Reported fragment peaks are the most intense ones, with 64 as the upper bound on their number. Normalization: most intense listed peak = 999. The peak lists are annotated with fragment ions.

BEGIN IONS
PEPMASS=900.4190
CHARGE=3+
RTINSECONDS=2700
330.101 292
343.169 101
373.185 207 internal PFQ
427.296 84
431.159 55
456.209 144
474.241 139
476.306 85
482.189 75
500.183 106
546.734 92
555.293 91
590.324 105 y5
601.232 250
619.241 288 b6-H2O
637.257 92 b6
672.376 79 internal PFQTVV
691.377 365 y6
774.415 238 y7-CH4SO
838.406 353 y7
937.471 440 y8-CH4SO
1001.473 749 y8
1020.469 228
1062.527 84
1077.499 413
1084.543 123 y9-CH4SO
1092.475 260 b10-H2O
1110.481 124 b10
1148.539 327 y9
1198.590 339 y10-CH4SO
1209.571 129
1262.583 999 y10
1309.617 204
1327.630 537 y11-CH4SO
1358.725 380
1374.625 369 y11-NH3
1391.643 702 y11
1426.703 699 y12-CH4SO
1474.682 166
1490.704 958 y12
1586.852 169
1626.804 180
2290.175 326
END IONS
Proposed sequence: EAM[Oxidation]STTPFQTVVENFYM[Oxidation]TNSITR
Estimated confidence: 90%
PTMs: oxidation on M3 and oxidation on M17 | Molecular formula: C116H179N29O41S2 | Calculated mass: 2698.2255 Da | Mass error: +3.6 ppm | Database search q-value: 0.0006 | Neutral mass: 2698.235 Da | Order taken from the database: E1-T6, P7-T10, N19-R23

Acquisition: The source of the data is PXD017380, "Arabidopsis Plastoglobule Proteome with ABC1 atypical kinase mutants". Source species: Arabidopsis thaliana. Recorded for this sample: strain: Col-0; time: 2.5 weeks growth; medium: soil, 16 hour photoperiod. Proteins were subjected to digestion with trypsin. Analysis was carried out on Q Exactive.